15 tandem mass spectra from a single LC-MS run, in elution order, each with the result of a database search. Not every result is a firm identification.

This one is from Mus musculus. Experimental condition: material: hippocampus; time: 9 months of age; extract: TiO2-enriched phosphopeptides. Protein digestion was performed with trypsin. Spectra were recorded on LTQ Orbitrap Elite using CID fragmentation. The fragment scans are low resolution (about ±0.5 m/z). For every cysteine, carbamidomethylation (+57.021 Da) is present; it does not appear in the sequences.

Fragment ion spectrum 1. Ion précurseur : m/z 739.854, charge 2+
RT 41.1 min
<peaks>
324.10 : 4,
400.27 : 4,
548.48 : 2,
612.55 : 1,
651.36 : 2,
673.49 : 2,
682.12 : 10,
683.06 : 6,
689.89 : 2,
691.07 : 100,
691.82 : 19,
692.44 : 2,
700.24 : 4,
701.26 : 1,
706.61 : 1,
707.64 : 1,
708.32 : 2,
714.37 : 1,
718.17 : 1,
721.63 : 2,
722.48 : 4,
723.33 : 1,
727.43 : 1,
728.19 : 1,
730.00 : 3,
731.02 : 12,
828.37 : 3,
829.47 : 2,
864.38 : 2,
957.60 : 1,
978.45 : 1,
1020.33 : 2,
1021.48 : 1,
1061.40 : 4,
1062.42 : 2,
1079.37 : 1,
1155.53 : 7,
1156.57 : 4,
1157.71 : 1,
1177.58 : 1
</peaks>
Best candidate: RS[Phospho]PTENVNTPVGK
Probability: 99%
Next best: none
What each peak is: 324.10 (b2); 400.27 (y4); 691.07 (p-H3PO4++); 731.02 (p-H2O++); 828.37 (y8); 829.47 (y8 iso1); 864.38 (b7); 978.45 (b8); 1061.40 (b9-H2O); 1155.53 (y11); 1156.57 (y11 iso1); 1177.58 (b11-H3PO4)

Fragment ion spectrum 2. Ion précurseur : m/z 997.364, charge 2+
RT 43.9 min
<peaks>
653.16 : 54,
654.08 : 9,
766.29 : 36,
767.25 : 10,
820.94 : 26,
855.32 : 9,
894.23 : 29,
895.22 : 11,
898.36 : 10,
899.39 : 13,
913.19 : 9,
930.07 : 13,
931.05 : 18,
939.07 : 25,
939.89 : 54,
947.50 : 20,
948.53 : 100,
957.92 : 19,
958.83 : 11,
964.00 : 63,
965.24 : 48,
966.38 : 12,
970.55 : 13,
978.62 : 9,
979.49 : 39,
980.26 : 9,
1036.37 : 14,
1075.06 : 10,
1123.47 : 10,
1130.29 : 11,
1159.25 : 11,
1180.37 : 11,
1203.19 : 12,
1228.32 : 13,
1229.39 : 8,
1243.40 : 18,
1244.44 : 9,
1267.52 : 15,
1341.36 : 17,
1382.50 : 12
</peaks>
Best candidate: S[Phospho]GEEEDSGSAAQLGM[Oxidation]CNR
Probability: 95%
Next best: none
What each peak is: 653.16 (y5); 654.08 (y5 iso1); 766.29 (y6); 767.25 (y6 iso1); 820.94 (y15++); 894.23 (y7); 895.22 (y7 iso1); 948.53 (p-H3PO4++); 1036.37 (y9); 1123.47 (y10); 1130.29 (b12-H3PO4); 1180.37 (y11); 1228.32 (b12); 1229.39 (b12 iso1); 1243.40 (b13-H3PO4); 1244.44 (b13-H3PO4 iso1); 1267.52 (y12); 1341.36 (b13); 1382.50 (y13)

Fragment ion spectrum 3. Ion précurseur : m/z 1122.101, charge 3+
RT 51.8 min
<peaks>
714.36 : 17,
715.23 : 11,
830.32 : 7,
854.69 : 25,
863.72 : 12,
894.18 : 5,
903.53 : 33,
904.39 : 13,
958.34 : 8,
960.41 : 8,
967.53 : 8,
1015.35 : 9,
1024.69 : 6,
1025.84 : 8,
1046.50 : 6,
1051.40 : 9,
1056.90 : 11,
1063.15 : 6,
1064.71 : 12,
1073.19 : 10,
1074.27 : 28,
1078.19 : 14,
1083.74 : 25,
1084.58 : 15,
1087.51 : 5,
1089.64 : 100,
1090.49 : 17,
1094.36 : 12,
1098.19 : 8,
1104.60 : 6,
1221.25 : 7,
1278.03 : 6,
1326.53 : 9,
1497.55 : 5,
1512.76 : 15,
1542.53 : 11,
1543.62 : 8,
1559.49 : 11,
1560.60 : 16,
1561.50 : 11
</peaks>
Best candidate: ELVGDTGSQEGDNEQPS[Phospho]GS[Phospho]ETEEDPSASPQK
Probability: 50%
Next best: ELVGDTGSQEGDNEQPS[Phospho]GSET[Phospho]EEDPSASPQK 10%; ELVGDTGSQEGDNEQPSGS[Phospho]ET[Phospho]EEDPSASPQK 10%
What each peak is under the best match: 714.36 (y7); 854.69 (y15++); 863.72 (b17-H3PO4++); 894.18 (y16-H2O++); 903.53 (y16++ or b17-H2O++); 958.34 (y9); 967.53 (y17++); 1015.35 (b19-H2O++); 1073.19 (b11); 1087.51 (y10); 1089.64 (p-H3PO4+++); 1512.76 (y29-H3PO4++); 1559.49 (b15); 1560.60 (b30-H3PO4++)

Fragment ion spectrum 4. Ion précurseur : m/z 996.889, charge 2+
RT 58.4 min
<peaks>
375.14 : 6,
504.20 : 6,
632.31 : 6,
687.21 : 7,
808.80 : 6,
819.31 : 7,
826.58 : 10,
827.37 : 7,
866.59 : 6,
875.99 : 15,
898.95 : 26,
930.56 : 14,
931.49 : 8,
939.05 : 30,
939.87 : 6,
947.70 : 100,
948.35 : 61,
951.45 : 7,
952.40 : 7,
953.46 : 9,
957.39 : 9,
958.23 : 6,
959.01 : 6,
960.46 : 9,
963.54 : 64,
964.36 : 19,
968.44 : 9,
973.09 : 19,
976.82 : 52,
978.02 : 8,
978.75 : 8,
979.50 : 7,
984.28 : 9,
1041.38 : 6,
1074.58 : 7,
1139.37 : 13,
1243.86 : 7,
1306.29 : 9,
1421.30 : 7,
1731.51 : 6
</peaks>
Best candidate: LELSEDS[Phospho]PNS[Phospho]EQELDK
Probability: 95%
Next best: none
What each peak is: 375.14 (y3); 504.20 (y4); 632.31 (y5); 687.21 (b6); 819.31 (y13++); 875.99 (y14++); 947.70 (p-H3PO4++); 951.45 (b8); 1041.38 (y9-H3PO4); 1139.37 (y9); 1306.29 (y10); 1421.30 (y11); 1731.51 (b14)

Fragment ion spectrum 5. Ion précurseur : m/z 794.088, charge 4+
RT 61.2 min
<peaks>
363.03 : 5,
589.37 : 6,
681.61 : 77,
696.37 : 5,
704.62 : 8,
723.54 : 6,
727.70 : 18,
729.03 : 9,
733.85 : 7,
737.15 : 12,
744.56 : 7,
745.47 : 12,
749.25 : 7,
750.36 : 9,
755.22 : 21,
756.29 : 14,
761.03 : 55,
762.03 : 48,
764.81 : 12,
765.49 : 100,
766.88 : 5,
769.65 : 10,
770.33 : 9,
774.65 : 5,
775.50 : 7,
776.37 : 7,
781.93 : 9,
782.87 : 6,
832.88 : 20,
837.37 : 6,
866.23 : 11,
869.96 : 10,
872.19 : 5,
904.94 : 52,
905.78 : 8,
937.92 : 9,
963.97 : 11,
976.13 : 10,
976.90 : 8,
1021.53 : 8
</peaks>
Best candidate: CSDVSELSSS[Phospho]PPGPYHQEPYMSKPEER
Probability: 45%
Next best: CSDVS[Phospho]ELSSSPPGPYHQEPYMSKPEER 15%; CSDVSELS[Phospho]SSPPGPYHQEPYMSKPEER 10%; CSDVSELSS[Phospho]SPPGPYHQEPYMSKPEER 10%
What each peak is under the best match: 363.03 (b3); 681.61 (y17+++); 737.15 (y18+++); 745.47 (y6); 769.65 (p-H3PO4++++); 832.88 (y21+++); 904.94 (y23+++); 937.92 (y24+++); 963.97 (y16-H2O++); 976.13 (y25+++); 1021.53 (y17++ or y8-H2O)

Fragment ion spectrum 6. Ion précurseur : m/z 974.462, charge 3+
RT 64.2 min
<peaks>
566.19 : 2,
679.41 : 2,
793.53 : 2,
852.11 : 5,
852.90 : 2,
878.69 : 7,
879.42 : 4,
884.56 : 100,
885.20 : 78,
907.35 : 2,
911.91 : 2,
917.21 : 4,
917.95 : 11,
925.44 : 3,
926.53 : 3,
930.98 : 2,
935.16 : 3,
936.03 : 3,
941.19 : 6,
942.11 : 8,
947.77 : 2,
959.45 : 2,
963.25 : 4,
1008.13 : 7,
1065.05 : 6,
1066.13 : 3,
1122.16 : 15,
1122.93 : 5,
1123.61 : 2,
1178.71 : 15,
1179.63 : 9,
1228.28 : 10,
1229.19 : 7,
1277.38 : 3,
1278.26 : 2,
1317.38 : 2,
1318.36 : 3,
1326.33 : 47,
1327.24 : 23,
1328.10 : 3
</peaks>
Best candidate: GNVPVVLNNPYSENEQSPASGKQS[Phospho]PTK
Probability: 35%
Next best: GNVPVVLNNPYSENEQS[Phospho]PASGKQSPTK 25%; GNVPVVLNNPY[Phospho]SENEQSPASGKQSPTK 15%; GNVPVVLNNPYS[Phospho]ENEQSPASGKQSPTK 5%
What each peak is under the best match: 679.41 (b7); 793.53 (b8); 884.56 (y24+++); 1008.13 (y18++); 1065.05 (y19++); 1122.16 (y20++); 1178.71 (y21++); 1228.28 (y22++); 1326.33 (y24++)

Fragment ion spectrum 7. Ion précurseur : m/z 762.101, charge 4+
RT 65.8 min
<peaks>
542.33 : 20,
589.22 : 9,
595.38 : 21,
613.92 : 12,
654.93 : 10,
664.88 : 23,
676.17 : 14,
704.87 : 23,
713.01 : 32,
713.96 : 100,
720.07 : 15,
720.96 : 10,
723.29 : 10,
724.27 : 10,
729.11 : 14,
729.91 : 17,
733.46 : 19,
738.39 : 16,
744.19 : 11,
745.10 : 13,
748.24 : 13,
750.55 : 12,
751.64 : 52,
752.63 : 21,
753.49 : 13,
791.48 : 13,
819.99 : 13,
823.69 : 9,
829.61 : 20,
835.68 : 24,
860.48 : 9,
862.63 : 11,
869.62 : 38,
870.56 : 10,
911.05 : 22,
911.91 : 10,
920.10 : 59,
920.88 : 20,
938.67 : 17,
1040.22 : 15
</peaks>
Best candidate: TLEVVS[Phospho]PSQSVTGSAGHTPYYQSPTDEK
Probability: 60%
Next best: TLEVVSPS[Phospho]QSVTGSAGHTPYYQSPTDEK 10%; TLEVVSPSQS[Phospho]VTGSAGHTPYYQSPTDEK 5%
What each peak is under the best match: 542.33 (b5); 589.22 (y5); 676.17 (y6); 869.62 (y16++); 920.10 (y17++); 1040.22 (b20++)

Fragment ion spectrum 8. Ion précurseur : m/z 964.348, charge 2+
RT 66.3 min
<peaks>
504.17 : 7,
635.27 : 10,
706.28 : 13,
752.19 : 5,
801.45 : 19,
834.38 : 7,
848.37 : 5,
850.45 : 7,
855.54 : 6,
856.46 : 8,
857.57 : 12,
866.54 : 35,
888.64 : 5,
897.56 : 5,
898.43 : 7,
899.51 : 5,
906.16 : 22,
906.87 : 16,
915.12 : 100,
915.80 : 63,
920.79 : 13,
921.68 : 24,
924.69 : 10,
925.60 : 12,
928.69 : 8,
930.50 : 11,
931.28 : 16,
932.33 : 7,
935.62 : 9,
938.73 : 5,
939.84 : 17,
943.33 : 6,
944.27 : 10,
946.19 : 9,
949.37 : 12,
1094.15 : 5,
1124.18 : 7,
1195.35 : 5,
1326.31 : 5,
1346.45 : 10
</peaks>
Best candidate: DIGS[Phospho]ES[Phospho]TEDQAMEDIK
Probability: 65%
Next best: DIGS[Phospho]EST[Phospho]EDQAMEDIK 30%
What each peak is under the best match: 504.17 (y4); 635.27 (y5); 706.28 (y6); 752.19 (b7-H3PO4); 801.45 (y14-H3PO4++); 834.38 (y7); 850.45 (y14++); 906.87 (y15++); 915.12 (p-H3PO4++); 931.28 (y8-H2O); 949.37 (y8); 1094.15 (b9); 1195.35 (b11-H3PO4); 1326.31 (b12-H3PO4); 1346.45 (y11)

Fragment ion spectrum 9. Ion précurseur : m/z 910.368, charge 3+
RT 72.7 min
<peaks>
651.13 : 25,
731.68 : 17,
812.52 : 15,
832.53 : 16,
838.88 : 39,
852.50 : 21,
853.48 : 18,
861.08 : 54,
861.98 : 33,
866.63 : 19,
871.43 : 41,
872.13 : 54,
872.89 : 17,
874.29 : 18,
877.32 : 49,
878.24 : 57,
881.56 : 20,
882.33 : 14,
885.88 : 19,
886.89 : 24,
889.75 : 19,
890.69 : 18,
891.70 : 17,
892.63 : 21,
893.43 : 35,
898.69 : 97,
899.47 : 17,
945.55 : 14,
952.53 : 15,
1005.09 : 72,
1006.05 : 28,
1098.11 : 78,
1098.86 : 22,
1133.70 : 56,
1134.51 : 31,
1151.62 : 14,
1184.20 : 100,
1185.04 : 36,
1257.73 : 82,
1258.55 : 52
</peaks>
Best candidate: NTFTAWSEEDSDY[Phospho]EIDDRDVNK
Probability: 65%
Next best: NTFTAWSEEDS[Phospho]DYEIDDRDVNK 15%; NTFTAWS[Phospho]EEDSDYEIDDRDVNK 5%
What each peak is under the best match: 731.68 (y11++); 832.53 (y13++); 838.88 (y20+++); 878.24 (b14++); 952.53 (y15-H2O++); 1005.09 (y16++); 1098.11 (y17++); 1133.70 (y18++); 1184.20 (y19++); 1257.73 (y20++)

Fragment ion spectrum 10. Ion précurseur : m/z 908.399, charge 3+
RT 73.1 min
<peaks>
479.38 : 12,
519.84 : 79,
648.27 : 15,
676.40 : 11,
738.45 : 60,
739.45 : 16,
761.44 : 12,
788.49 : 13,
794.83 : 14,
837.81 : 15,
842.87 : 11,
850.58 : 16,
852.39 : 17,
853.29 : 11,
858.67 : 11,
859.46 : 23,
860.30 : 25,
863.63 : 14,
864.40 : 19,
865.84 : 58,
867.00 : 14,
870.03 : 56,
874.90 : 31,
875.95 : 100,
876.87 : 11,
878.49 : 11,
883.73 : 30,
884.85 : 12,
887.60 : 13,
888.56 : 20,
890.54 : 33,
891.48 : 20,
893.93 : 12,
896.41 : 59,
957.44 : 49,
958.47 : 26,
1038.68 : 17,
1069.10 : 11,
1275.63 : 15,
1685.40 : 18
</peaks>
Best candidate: VDENENCSSLGS[Phospho]PSEPPQTLDLVR
Probability: 55%
Next best: none
What each peak is: 519.84 (y9++); 676.40 (y12++); 788.49 (y14++); 842.87 (b16-H3PO4++); 875.95 (p-H3PO4+++); 888.56 (y16++); 1038.68 (y9); 1069.10 (y19++); 1685.40 (b15)

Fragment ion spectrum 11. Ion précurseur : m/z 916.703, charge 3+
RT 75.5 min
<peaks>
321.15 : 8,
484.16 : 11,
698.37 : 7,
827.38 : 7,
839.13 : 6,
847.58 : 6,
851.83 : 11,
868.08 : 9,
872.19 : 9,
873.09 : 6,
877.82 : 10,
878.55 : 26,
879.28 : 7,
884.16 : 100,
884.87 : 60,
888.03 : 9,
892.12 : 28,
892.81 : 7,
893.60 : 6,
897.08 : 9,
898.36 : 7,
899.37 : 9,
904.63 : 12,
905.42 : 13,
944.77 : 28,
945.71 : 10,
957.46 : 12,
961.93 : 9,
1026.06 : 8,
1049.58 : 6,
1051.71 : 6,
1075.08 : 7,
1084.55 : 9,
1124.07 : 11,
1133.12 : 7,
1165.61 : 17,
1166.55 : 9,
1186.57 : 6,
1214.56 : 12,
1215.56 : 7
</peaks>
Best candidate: S[Phospho]LLS[Phospho]HEFQDETDTEEETLYSSK
Probability: 40%
Next best: S[Phospho]LLSHEFQDET[Phospho]DTEEETLYSSK 15%; SLLS[Phospho]HEFQDET[Phospho]DTEEETLYSSK 15%; S[Phospho]LLSHEFQDETDT[Phospho]EEETLYSSK 10%
What each peak is under the best match: 321.15 (y3); 484.16 (y4); 884.16 (p-H3PO4+++); 888.03 (y15++ or b14-H2O++); 897.08 (b14++); 1124.07 (b18-H2O++); 1133.12 (b18++); 1165.61 (b19-H3PO4++); 1186.57 (y10); 1214.56 (b19++)

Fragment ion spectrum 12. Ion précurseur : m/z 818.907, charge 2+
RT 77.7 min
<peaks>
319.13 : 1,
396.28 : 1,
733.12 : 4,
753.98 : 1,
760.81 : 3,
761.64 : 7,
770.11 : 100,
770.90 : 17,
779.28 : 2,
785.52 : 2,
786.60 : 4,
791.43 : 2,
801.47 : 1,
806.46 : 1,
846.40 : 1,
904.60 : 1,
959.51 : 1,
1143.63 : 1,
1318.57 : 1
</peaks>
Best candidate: RSFVY[Phospho]VWKTWGK
Probability: 25%
Next best: RS[Phospho]FVYVWKTWGK 20%
What each peak is under the best match: 733.12 (b5)

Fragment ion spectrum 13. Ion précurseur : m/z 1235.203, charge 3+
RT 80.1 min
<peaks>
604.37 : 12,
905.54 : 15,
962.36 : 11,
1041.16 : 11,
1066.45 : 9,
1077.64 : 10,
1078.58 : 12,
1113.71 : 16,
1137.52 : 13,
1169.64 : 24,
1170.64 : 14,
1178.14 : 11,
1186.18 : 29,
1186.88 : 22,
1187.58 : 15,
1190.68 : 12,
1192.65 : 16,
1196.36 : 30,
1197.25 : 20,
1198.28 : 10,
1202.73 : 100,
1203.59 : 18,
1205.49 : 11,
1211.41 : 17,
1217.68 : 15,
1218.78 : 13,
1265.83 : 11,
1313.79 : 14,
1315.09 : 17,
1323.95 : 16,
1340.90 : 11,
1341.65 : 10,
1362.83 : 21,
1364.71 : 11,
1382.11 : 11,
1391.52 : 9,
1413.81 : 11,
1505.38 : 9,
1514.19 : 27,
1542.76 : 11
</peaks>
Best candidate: SADECDGGST[Phospho]PRPPEDSLSGDSDVDTASTISLLSGK
Probability: 15%
Next best: SADECDGGSTPRPPEDSLSGDS[Phospho]DVDTASTISLLSGK 10%; SADECDGGSTPRPPEDSLS[Phospho]GDSDVDTASTISLLSGK 10%; SADECDGGSTPRPPEDS[Phospho]LSGDSDVDTASTISLLSGK 10%
What each peak is under the best match: 604.37 (y6); 905.54 (y9); 962.36 (b10-H3PO4); 1077.64 (y11); 1192.65 (y12); 1196.36 (y24++); 1202.73 (p-H3PO4+++); 1364.71 (b26++); 1514.19 (y30++)

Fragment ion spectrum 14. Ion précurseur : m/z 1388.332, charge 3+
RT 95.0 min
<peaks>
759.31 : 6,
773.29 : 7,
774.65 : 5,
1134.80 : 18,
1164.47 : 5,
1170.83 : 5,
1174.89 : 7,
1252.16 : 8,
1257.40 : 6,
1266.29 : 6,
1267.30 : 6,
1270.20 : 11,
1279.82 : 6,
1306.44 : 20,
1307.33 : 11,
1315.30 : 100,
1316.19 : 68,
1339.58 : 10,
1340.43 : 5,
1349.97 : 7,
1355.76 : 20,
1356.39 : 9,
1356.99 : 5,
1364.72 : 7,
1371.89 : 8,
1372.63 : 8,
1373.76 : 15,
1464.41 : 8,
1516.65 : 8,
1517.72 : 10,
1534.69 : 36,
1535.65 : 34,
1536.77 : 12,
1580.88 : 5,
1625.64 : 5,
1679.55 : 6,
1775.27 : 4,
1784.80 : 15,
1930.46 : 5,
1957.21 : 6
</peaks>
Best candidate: DQPAALPLAEETANLPPS[Phospho]PPPSPASEQTATVEEDLLTASK
Probability: 40%
Next best: DQPAALPLAEETANLPPSPPPSPASEQTATVEEDLLTAS[Phospho]K 5%; DQPAALPLAEETANLPPSPPPS[Phospho]PASEQTATVEEDLLTASK 5%
What each peak is under the best match: 1134.80 (y22++); 1266.29 (y25-H3PO4++); 1306.44 (y25-H2O++ or y25-NH3++); 1315.30 (y25++); 1355.76 (p-H3PO4+++); 1371.89 (y26++); 1464.41 (y28++); 1516.65 (b15-H2O); 1517.72 (b15-NH3); 1534.69 (b15); 1535.65 (b15 iso1); 1679.55 (y32++); 1775.27 (y34-H2O++); 1784.80 (y34++)

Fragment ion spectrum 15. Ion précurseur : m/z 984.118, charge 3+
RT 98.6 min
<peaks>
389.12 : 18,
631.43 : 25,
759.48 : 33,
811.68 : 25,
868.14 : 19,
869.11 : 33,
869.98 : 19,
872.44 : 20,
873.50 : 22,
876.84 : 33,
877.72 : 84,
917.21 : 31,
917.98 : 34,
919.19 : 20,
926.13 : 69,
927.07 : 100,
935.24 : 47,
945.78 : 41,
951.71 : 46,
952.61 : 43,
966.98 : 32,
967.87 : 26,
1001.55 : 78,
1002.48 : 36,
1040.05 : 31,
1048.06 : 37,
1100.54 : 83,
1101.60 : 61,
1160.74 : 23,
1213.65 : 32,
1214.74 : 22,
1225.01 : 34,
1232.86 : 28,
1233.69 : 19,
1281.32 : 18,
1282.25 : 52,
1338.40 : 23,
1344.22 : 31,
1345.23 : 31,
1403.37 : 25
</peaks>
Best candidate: RLSNGS[Phospho]IDS[Phospho]TDDTSQIVELQELLEK
Probability: 10%
Next best: RLSNGS[Phospho]IDSTDDTS[Phospho]QIVELQELLEK 10%; RLS[Phospho]NGSIDS[Phospho]TDDTSQIVELQELLEK 10%; RLS[Phospho]NGSIDSTDDTS[Phospho]QIVELQELLEK 10%
What each peak is under the best match: 389.12 (y3); 631.43 (y5); 759.48 (y6); 869.11 (b15++); 872.44 (y7); 876.84 (b16-H3PO4++); 926.13 (b16++); 951.71 (p-H3PO4+++); 1001.55 (y8); 1002.48 (y8 iso1); 1040.05 (b18++); 1100.54 (y9); 1101.60 (y9 iso1); 1160.74 (b20++); 1213.65 (y10); 1214.74 (y10 iso1); 1225.01 (b21++); 1232.86 (b22-H3PO4++); 1281.32 (b22++); 1338.40 (b23++)